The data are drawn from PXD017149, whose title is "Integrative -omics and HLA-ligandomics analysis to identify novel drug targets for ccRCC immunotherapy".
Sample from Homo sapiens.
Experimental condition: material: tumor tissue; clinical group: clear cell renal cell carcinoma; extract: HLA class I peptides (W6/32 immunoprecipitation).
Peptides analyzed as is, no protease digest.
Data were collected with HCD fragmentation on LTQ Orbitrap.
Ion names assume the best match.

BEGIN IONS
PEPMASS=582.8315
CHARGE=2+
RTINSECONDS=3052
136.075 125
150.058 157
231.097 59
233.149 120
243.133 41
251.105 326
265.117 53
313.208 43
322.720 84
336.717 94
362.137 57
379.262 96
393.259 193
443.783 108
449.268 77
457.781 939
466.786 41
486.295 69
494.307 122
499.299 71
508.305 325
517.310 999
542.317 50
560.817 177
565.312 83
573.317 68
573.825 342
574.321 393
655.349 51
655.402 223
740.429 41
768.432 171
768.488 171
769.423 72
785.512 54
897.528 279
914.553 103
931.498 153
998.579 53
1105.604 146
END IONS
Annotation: 150.058 is y1 +M; 251.105 is y2 +T; 313.208 is b2 +RR; 336.717 is b5++ +VFI; 785.512 is b6 +I; 393.259 is b6++; 914.553 is b7 +E; 457.781 is b7++; 508.305 is b8++ +T; 362.137 is y3-H2O; 542.317 is b4-NH3; 655.402 is b5-NH3; 768.488 is b6-NH3; 897.528 is b7-NH3; 449.268 is b7-NH3++; 998.579 is b8-NH3; 499.299 is b8-H2O++; 573.825 is precursor-H2O++; 574.321 is precursor-NH3++; 231.097 is int. ET; 243.133 is int. IE
Suggested sequence: RRVFIIETM - confident
Modifications: none
Formula: C52H89N15O13S
Mass error: -0.0 ppm
Matched intensity: 59%